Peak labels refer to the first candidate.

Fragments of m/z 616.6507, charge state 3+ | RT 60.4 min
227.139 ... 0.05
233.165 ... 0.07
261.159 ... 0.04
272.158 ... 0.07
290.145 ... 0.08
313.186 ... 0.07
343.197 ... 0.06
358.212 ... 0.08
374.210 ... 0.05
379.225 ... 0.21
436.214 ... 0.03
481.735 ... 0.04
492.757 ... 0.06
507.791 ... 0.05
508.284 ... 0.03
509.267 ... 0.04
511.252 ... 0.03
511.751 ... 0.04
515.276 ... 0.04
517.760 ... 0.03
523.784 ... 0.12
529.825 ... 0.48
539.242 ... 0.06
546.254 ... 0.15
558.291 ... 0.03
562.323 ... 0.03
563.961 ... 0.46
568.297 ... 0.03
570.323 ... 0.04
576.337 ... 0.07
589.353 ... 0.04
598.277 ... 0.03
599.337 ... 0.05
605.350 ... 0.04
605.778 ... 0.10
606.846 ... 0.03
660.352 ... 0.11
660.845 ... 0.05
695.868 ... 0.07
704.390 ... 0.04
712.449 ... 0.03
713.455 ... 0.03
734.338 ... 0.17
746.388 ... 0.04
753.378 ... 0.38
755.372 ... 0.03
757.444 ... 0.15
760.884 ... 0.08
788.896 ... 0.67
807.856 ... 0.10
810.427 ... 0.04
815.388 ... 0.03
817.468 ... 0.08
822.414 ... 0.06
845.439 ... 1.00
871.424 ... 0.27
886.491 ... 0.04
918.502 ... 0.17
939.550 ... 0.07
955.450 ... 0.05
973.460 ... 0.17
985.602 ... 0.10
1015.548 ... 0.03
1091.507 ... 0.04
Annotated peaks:
ion	m/z
y7	757.44
y7++	379.23
y8	886.49
y9++	507.79
y12++	660.35
y13++	695.87
y14++	753.38
y15++	788.90
y16++	845.44
y16+++	563.96
b3	272.16
b4	343.20
b10++	481.74
b11	1091.51
b11++	546.25
b6-H2O	511.25
b7-H2O	598.28
Candidates, best first:
* SALADASSMKEPEIASIK, 90%
PTMs: none; Molecular formula: C78H134N20O29S; Calculated mass: 1846.9346 Da; Mass error: -2.4 ppm; Matched intensity: 51%; Bond coverage: 8 of 17; Measured neutral mass: 1846.930 Da; Residues the ladder does not order: S1-A2, S7-M9, P12-K18

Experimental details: For digestion, trypsin was used. Setup: LTQ Orbitrap Velos, CID.